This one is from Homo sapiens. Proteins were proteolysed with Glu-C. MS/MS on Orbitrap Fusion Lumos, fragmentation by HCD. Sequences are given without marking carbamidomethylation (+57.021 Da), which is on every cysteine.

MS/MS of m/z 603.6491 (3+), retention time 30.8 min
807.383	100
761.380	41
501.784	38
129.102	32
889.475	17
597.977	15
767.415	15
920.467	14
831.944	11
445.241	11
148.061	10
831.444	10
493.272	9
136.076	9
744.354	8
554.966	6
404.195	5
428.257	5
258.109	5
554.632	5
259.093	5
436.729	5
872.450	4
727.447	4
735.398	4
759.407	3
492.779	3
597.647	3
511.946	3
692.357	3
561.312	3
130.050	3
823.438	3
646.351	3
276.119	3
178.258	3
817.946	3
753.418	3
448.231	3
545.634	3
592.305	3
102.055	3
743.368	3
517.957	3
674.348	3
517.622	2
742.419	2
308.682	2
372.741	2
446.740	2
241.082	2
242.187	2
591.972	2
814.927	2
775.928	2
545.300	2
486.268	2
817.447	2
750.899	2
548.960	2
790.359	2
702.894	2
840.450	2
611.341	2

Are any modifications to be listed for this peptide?
No reportable modification.

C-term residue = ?
Glutamate (E).

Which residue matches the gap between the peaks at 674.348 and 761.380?
Subtraction gives 87.032, which matches the residue mass of serine (S) (87.032).

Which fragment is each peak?
Imm-E (102.055) | y1-H2O (130.050) | Imm-Y (136.076) | y1 (148.061) | int(IK) (242.187) | y2-H2O (258.109) | y2-NH3 (259.093) | y2 (276.119) | b6 2+ (404.195) | y7-NH3 2+ (436.729) | y7 2+ (445.241) | b3 (448.231) | int(SRLE) (486.268) | y8-H2O 2+ (492.779) | y8-NH3 2+ (493.272) | y8 2+ (501.784) | b4 (561.312) | precursor-H2O 3+ (597.647) | precursor-NH3 3+ (597.977) | b10 2+ (646.351) | y5 (674.348) | b5 (692.357) | b11 2+ (702.894) | y6-H2O (743.368) | y6-NH3 (744.354) | y12-NH3 2+ (750.899) | y12 2+ (759.407) | y6 (761.380) | b12 2+ (767.415) | b6-NH3 (790.359) | b6 (807.383) | y13-NH3 2+ (814.927) | y13 2+ (823.438) | b13 2+ (831.444) | b13 2+ 13C (831.944) | y7-NH3 (872.450) | y7 (889.475) | b7 (920.467)

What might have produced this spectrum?
YQRLMDIKSRLEQE - secure, 99%

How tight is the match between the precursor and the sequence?
The calculated m/z comes out at 603.6490, for an error of +0.2 ppm.

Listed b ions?
b3, b4, b5, b6, b7, b10, b11, b12 and b13.